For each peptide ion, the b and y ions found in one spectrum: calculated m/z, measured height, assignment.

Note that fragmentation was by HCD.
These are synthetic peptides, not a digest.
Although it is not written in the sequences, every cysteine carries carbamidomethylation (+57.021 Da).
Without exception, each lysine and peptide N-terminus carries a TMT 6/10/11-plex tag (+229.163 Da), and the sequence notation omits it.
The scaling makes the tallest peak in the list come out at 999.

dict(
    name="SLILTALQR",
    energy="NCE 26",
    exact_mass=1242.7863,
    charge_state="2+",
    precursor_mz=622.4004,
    masses=[175.12, 317.20, 430.29, 487.30, 543.37, 588.35, 656.45, 701.43, 757.50, 814.51, 828.54, 927.60, 941.62, 1069.68],
    heights=[999, 509, 599, 170, 719, 380, 549, 609, 310, 490, 779, 400, 749, 699],
    annotation=["y1", "b1", "b2", "y4", "b3", "y5", "b4", "y6", "b5", "y7", "b6", "y8", "b7", "b8"]
)

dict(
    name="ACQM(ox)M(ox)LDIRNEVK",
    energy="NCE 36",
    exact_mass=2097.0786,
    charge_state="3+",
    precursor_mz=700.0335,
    masses=[301.21, 376.28, 437.77, 461.24, 475.34, 494.31, 551.82, 589.30, 604.39, 608.37, 718.43, 736.33, 987.61, 1111.48],
    heights=[40, 60, 20, 20, 60, 999, 10, 40, 20, 20, 60, 10, 20, 30],
    annotation=["b1", "y1", "y5^2", "b2", "y2", "y6^2", "y7^2", "b3", "y3", "y8^2", "y4", "b4", "y6", "b7"]
)

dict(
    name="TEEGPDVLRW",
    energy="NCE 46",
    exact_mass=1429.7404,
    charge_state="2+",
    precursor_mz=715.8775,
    masses=[205.10, 331.22, 361.20, 460.26, 474.28, 573.35, 589.30, 646.32, 688.38, 743.38, 785.43, 842.45, 858.40, 957.47, 971.49, 1100.54],
    heights=[30, 170, 60, 250, 30, 310, 270, 350, 20, 30, 90, 120, 999, 80, 70, 20],
    annotation=["y1", "b1", "y2", "b2", "y3", "y4", "b3", "b4", "y5", "b5", "y6", "y7", "b6", "b7", "y8", "y9"]
)

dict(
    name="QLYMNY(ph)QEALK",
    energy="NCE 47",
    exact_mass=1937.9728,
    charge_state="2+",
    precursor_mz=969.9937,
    masses=[358.23, 376.28, 471.31, 489.36, 560.40, 634.38, 689.44, 765.42, 879.46],
    heights=[999, 270, 350, 80, 60, 170, 20, 50, 60],
    annotation=["b1", "y1", "b2", "y2", "y3", "b3", "y4", "b4", "b5"]
)

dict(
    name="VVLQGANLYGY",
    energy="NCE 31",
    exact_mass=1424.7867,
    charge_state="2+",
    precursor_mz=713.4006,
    masses=[182.08, 239.10, 329.24, 402.17, 428.31, 541.39, 669.45, 726.47, 797.51, 911.55, 1024.64, 1187.70, 1244.72],
    heights=[80, 80, 50, 80, 100, 200, 360, 260, 330, 999, 420, 30, 20],
    annotation=["y1", "y2", "b1", "y3", "b2", "b3", "b4", "b5", "b6", "b7", "b8", "b9", "b10"]
)

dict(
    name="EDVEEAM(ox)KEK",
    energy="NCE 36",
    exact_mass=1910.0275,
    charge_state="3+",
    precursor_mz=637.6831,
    masses=[359.21, 376.28, 431.79, 474.24, 505.32, 540.83, 605.35, 669.87, 702.35, 703.87, 719.40, 768.39, 776.92, 831.39, 902.43, 1049.47, 1535.77],
    heights=[340, 410, 250, 999, 290, 190, 130, 70, 410, 50, 230, 190, 150, 519, 240, 30, 150],
    annotation=["b1", "y1", "y3^2", "b2", "y2", "y5^2", "y6^2", "y7^2", "b4", "b8^2", "y8^2", "b9^2", "y9^2", "b5", "b6", "b7", "b9"]
)

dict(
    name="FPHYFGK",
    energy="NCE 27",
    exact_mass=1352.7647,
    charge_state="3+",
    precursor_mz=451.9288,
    masses=[290.69, 306.18, 372.22, 376.28, 377.24, 387.71, 433.30, 440.75, 461.24, 474.29, 489.27, 580.37, 611.35, 743.43, 774.41, 880.49],
    heights=[30, 799, 10, 90, 569, 170, 759, 10, 20, 360, 30, 999, 659, 340, 20, 10],
    annotation=["y3^2", "b3^2", "y4^2", "y1", "b1", "b4^2", "y2", "y5^2", "b5^2", "b2", "y6^2", "y3", "b3", "y4", "b4", "y5"]
)